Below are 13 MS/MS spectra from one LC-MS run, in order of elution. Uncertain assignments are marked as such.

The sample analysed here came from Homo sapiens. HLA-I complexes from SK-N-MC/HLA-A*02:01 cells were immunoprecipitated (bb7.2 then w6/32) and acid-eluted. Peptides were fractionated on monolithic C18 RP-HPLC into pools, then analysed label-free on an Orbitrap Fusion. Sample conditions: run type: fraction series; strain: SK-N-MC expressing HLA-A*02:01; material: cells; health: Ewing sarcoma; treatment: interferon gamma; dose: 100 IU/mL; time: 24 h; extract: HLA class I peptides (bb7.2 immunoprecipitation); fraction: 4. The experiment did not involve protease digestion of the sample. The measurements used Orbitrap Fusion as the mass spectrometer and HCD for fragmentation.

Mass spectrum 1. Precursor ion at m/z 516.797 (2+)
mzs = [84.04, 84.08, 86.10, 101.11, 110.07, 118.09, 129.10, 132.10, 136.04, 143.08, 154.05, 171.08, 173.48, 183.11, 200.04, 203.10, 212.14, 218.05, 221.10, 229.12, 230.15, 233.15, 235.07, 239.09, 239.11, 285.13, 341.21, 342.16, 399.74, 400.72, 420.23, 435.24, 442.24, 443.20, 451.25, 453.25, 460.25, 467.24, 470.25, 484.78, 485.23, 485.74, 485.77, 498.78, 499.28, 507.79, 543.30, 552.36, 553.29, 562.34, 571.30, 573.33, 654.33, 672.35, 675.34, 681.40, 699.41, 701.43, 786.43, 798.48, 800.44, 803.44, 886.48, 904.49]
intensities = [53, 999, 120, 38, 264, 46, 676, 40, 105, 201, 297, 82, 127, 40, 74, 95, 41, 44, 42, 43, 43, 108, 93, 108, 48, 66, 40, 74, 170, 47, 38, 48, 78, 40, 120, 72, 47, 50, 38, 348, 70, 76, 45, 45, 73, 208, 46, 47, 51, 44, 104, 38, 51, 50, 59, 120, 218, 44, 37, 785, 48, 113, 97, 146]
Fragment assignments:
  84.08 immonium K-NH3
  110.07 immonium H
  507.79 precursor-H2O++
  904.49 y8+
  451.25 b8++
  86.10 immonium L/I
  803.44 y7+
  233.15 y2+
  886.48 y8-H2O+
  442.24 b8-H2O++
  342.16 int GFH
  453.25 y4-H2O+
  675.34 y6+
  800.44 b7+
  400.72 b7++
  562.34 b5+
  230.15 b2+
  212.14 b2-H2O+
  132.10 y1+
  443.20 int GFHT
  470.25 int KGFH
  101.11 a1+
Leading candidate: KTKGFHTTI
Conf.: fairly confident, 95%
Modified residues: none; Molecular formula: C47H77N13O13; Matched intensity: 37%; Stretches of unproven order: G4-F5, H6-T7

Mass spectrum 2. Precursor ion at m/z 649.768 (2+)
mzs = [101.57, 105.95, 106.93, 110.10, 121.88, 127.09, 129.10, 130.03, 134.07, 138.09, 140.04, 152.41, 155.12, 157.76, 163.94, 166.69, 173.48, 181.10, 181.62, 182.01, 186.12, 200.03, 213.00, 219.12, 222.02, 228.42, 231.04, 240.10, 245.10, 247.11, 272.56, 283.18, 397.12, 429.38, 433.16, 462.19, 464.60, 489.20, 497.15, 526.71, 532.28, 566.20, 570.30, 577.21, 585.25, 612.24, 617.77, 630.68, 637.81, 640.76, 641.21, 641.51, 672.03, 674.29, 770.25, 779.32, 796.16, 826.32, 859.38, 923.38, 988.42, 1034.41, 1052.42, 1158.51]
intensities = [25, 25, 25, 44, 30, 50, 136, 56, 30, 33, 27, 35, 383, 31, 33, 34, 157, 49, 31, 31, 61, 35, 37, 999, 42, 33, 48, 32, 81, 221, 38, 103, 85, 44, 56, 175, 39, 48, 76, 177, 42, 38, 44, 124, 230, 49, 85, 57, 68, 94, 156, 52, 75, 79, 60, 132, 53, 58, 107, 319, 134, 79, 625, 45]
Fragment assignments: no assignments
Leading candidate: no reliable match

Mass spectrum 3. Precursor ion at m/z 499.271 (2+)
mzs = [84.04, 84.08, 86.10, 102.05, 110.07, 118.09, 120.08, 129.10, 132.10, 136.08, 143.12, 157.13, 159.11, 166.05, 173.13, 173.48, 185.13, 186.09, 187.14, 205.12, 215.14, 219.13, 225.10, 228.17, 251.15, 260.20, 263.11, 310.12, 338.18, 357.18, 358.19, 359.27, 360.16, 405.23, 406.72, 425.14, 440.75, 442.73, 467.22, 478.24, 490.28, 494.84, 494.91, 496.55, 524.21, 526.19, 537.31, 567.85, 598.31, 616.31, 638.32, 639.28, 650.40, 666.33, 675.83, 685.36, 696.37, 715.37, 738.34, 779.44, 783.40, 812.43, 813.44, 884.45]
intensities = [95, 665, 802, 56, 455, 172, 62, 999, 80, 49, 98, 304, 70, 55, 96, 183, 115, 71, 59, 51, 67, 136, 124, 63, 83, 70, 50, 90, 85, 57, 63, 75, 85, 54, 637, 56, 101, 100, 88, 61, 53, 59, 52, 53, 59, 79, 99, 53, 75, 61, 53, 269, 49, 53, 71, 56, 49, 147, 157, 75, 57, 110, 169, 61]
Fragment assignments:
  86.10 immonium L/I
  84.08 immonium K-NH3
  110.07 immonium H
  639.28 b6+
  738.34 b7+
  442.73 y8++
  310.12 int DHG
  467.22 b4+
  132.10 y1+
  359.27 y3+
  260.20 y2+
  215.14 b2+
  884.45 y8+
  187.14 a2+
  783.40 y7+
  425.14 int DHGD
Leading candidate: LTDHGDVKL
Conf.: fairly confident, 95%
Modified residues: none; Molecular formula: C43H72N12O15; Matched intensity: 36%; Stretches of unproven order: D3-H4, G5-D6

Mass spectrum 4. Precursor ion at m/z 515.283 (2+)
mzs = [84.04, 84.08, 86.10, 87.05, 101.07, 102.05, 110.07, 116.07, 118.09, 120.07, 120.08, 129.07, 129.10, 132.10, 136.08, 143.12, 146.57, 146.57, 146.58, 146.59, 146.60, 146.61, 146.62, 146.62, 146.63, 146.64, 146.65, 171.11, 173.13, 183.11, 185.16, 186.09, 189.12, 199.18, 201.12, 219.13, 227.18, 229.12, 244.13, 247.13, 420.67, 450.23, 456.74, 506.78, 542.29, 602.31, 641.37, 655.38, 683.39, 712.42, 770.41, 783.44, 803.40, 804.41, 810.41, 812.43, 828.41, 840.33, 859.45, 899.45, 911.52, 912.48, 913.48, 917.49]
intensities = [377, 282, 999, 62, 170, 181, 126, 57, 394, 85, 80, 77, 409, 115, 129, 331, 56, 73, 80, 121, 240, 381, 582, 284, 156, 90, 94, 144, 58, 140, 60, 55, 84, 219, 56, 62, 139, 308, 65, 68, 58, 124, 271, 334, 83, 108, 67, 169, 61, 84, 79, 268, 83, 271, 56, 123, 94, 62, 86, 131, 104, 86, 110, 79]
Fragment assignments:
  86.10 immonium L/I
  118.09 y1+
  84.04 immonium E-H2O
  229.12 y2-H2O+
  84.08 immonium K-NH3
  456.74 b8++
  783.44 b7+
  102.05 immonium E
  101.07 a1+
  655.38 b6+
  912.48 b8+
  542.29 b5+
  247.13 y2+
Leading candidate: QVDAKLQEV
Conf.: tentative, 45%

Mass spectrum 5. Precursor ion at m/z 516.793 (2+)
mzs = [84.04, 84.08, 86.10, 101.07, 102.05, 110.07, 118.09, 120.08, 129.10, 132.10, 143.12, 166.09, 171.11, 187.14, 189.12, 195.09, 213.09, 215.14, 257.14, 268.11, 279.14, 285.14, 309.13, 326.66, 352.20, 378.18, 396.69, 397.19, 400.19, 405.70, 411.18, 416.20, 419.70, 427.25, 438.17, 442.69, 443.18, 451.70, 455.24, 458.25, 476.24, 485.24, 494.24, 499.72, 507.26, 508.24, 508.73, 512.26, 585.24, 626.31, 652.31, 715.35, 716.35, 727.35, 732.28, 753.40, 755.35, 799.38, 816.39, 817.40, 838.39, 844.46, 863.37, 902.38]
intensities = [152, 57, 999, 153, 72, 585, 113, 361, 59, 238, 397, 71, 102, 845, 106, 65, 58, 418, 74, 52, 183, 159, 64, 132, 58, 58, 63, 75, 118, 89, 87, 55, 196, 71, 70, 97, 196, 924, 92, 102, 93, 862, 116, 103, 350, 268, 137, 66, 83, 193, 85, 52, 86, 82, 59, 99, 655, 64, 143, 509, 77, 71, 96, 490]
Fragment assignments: no assignments
Leading candidate: no reliable match
Several fragments fit a peptide of similar m/z: GLFHGNEM[Oxidation]L/2 at m/z 517.24, with y1+ 132.10, b2+ 171.11, y2+ 279.14, b4+ 455.24, b5+ 512.26, b6+ 626.31, b7+ 755.35, y7+ 863.37, b8+ 902.38

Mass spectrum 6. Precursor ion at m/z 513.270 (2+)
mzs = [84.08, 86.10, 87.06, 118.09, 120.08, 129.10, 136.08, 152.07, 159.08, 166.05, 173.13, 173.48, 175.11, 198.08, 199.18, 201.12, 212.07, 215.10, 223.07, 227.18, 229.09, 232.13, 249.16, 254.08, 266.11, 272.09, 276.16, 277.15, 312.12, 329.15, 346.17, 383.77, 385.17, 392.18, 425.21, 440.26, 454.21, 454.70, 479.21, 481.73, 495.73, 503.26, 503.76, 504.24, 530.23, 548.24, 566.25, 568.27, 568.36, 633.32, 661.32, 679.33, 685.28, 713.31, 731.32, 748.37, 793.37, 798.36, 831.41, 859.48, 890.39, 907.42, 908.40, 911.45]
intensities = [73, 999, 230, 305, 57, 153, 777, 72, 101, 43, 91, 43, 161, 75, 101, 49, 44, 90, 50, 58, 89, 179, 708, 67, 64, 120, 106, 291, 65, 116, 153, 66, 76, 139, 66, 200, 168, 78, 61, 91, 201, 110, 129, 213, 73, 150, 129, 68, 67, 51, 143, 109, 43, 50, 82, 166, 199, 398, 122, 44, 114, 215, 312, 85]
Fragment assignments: no assignments
Leading candidate: unassigned
Several fragments fit a peptide of similar m/z: YIDSSINNV/2 at m/z 512.75, with y1+ 118.09, y2+ 232.13, b2+ 277.15, y3+ 346.17, b3+ 392.18, b4+ 479.21, b5+ 566.25, y6+ 633.32, b6+ 679.33, b7+ 793.37, b8+ 907.42

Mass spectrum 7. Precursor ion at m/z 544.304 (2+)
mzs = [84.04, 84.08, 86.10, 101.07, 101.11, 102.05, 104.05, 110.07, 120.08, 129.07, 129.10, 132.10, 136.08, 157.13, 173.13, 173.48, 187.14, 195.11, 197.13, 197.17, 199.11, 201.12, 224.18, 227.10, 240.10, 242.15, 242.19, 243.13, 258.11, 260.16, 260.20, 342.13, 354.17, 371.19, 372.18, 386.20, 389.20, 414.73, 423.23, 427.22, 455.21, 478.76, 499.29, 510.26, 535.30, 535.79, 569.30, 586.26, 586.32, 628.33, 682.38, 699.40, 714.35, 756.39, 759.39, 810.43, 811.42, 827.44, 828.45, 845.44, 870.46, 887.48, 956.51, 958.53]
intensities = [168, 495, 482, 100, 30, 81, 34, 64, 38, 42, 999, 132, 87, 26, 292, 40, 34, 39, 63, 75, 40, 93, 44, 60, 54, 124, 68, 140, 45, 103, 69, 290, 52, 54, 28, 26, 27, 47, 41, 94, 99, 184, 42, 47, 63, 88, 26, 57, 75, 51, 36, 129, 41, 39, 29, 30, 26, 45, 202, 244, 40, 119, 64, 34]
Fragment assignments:
  84.08 immonium K-NH3
  86.10 immonium L/I
  828.45 b7+
  478.76 b8++
  84.04 immonium E-H2O
  243.13 y2-NH3+
  132.10 y1+
  699.40 b6+
  242.15 y2-H2O+
  260.16 y2+
  101.07 a1+
  535.79 precursor-NH3++
  102.05 immonium E
  586.32 b5+
  956.51 b8+
  535.30 precursor-H2O++
  240.10 b2-H2O+
  371.19 y3-H2O+
  414.73 b7++
  258.11 b2+
  499.29 b4+
  682.38 b6-NH3+
  101.11 immonium K
  810.43 b7-H2O+
  372.18 y3-NH3+
  389.20 y3+
  386.20 b3+
  569.30 b5-NH3+
  811.42 b7-NH3+
Leading candidate: QEKLSLEQL
Conf.: tentative, 50%
Lower-ranked matches: SLKQELEQL, tentative, 40%

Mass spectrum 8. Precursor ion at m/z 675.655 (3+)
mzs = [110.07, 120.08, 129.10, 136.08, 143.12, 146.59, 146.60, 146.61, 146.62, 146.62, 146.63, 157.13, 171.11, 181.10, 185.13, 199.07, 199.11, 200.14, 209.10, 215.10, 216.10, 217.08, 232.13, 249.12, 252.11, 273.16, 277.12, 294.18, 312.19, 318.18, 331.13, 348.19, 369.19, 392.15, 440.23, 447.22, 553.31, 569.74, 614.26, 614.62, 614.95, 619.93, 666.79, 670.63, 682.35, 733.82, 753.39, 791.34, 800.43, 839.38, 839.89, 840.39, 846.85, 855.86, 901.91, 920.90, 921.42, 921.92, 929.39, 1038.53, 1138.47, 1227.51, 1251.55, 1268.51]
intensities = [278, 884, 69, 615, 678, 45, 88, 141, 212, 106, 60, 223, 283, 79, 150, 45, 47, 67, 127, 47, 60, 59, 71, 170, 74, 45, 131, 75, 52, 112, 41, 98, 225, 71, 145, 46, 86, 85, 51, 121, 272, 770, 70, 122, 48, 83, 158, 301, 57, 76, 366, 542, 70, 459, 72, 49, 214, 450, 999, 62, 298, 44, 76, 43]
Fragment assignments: no assignments
Leading candidate: no reliable match

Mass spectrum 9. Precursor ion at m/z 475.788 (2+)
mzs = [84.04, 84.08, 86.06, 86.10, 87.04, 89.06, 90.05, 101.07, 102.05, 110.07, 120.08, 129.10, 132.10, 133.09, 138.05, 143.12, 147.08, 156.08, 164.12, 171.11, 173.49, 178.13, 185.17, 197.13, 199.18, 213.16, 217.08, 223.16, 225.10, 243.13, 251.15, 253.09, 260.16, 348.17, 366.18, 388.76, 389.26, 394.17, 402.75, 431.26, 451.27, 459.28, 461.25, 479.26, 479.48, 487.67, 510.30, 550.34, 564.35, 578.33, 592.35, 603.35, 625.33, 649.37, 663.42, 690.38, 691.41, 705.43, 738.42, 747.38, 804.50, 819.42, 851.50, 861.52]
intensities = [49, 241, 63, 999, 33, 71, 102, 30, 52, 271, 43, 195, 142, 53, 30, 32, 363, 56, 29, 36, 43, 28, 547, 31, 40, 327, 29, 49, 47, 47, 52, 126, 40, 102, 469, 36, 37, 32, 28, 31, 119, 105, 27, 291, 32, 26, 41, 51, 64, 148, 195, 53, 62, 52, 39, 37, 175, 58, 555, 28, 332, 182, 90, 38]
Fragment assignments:
  86.10 immonium L/I
  738.42 y7+
  185.17 a2+
  366.18 int HID
  213.16 b2+
  479.26 int LHID
  110.07 immonium H
  691.41 b6+
  90.05 y1+
  851.50 y8+
  625.33 y6+
  251.15 int LH
  223.16 int LH-CO
  260.16 y3+
  663.42 a6+
  861.52 b8+
  171.11 int VA
  143.12 int VA-CO
  431.26 b8++
Leading candidate: VLLHIDVAA
Conf.: fairly confident, 85%
Modified residues: none; Molecular formula: C44H75N11O12; Matched intensity: 54%; Stretches of unproven order: H4-D6, V7-A8

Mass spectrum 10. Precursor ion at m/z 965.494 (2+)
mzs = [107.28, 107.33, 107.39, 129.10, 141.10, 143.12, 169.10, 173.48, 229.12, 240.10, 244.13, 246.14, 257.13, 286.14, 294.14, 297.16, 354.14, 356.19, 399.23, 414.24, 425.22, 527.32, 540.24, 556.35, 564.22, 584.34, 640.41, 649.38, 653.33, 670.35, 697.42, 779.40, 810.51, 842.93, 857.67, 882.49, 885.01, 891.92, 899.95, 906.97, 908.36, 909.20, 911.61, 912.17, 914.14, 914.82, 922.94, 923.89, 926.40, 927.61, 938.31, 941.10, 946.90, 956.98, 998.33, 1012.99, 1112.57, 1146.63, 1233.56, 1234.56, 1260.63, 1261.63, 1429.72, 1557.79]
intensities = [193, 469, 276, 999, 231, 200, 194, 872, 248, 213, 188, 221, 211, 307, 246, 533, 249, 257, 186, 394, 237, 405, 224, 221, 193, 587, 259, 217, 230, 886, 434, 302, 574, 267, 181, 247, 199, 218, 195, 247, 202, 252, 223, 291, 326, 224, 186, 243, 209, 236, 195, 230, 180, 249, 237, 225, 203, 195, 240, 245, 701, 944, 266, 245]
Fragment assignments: no assignments
Leading candidate: unknown

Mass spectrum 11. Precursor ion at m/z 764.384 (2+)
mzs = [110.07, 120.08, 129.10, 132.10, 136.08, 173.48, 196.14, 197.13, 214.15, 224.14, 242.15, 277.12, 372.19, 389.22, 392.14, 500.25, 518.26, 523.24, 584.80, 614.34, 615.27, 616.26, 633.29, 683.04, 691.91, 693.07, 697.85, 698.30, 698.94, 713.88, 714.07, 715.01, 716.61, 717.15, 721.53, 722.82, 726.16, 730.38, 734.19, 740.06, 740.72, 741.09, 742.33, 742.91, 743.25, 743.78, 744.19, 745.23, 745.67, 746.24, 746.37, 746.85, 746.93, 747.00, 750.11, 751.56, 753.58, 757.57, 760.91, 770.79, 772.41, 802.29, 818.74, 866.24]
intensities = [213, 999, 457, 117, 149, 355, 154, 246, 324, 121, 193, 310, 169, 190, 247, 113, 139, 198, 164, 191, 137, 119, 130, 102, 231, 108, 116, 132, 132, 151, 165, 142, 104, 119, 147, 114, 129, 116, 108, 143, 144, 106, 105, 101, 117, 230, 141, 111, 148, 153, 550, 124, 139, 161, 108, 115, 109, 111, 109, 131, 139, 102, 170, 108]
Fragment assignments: no assignments
Leading candidate: unassigned

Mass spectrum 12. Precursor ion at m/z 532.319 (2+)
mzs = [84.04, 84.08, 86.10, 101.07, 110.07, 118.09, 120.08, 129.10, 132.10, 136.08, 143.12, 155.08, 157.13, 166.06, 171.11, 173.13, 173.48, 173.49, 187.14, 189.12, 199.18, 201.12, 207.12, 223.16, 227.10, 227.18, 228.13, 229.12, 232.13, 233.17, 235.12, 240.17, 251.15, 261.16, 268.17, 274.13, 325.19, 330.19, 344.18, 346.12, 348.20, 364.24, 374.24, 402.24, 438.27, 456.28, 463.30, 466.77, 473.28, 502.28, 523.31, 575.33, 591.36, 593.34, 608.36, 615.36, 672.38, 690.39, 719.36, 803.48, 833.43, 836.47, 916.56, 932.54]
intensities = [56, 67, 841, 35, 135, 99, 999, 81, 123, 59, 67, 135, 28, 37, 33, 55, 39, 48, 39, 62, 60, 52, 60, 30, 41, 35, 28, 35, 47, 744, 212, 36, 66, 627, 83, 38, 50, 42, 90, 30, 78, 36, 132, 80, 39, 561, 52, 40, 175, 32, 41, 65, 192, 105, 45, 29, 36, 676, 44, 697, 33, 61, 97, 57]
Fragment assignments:
  120.08 immonium F
  86.10 immonium L/I
  261.16 y2-H2O+
  591.36 b5+
  473.28 y4+
  110.07 immonium H
  132.10 y1+
  251.15 b2+
  932.54 b8+
  84.04 immonium Q-NH3
  463.30 b4+
  325.19 int VQP
  523.31 precursor-H2O++
  466.77 b8++
  438.27 int IVQP
  364.24 b3+
  101.07 immonium Q
  223.16 a2+
Leading candidate: HLIVQPPFL
Conf.: tentative, 60%

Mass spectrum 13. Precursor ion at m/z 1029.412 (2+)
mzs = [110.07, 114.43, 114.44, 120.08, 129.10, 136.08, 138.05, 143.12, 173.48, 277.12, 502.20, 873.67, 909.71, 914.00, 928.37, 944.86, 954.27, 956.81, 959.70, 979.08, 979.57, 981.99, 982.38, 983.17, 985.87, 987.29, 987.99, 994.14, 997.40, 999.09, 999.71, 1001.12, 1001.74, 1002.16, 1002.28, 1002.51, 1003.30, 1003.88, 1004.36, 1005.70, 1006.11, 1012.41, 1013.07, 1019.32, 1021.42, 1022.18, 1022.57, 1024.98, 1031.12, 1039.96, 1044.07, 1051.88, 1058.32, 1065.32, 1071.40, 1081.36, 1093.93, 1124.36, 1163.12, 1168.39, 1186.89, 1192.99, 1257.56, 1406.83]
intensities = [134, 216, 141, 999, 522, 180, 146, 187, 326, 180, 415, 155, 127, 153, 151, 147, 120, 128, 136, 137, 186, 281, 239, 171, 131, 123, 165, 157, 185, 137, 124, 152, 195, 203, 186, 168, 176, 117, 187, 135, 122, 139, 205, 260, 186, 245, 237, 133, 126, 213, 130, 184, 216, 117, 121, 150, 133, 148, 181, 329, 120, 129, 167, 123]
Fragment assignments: no assignments
Leading candidate: unknown